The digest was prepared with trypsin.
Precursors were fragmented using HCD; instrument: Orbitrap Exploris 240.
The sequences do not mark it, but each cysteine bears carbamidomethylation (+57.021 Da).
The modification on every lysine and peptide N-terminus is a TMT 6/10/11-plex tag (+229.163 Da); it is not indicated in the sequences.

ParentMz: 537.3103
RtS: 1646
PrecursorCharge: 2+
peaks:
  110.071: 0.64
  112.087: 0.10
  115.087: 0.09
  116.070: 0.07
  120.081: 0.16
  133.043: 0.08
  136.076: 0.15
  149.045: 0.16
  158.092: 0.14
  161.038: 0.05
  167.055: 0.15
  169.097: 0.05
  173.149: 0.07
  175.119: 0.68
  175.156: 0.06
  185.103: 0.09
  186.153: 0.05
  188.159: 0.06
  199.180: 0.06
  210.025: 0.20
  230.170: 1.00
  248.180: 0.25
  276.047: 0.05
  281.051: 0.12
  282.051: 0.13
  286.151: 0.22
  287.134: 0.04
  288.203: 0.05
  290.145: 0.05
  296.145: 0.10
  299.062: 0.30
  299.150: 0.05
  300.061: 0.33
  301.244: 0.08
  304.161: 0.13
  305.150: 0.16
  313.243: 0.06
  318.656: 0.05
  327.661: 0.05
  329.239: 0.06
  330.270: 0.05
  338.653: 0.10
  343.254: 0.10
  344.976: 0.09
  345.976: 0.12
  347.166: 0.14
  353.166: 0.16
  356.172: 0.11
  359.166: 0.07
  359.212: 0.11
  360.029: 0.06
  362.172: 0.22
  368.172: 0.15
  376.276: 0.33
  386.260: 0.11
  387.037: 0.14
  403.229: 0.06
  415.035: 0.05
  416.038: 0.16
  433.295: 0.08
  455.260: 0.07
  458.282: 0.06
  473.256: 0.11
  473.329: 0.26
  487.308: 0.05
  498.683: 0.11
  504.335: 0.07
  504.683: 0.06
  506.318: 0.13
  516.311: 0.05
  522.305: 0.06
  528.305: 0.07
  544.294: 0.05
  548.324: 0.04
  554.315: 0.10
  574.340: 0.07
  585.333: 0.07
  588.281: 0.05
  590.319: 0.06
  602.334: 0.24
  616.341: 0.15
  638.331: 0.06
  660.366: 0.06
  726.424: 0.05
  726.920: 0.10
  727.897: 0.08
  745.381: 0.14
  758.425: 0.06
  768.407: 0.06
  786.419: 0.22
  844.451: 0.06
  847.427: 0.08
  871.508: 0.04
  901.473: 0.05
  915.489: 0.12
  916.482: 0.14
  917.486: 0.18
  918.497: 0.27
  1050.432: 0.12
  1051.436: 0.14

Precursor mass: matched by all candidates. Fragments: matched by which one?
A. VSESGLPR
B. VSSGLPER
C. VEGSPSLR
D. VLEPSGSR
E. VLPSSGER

Result: C, VEGSPSLR. Matched b and y ions per candidate: 3 for A, 4 for B, 8 for C, 3 for D and 4 for E.

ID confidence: 98%
Fragment annotation: 112.087 (Imm-R-17), 158.092 (y1-17), 175.119 (y1), 230.170 (tag ion), 288.203 (y2), 301.244 (a1), 329.239 (b1), 455.260 (y4-17), 458.282 (b2), 487.308 (a3), 528.305 (parent-18^2), 574.340 (a4), 602.334 (b4), 616.341 (y6), 745.381 (y7), 758.425 (a6), 768.407 (b6-18), 786.419 (b6)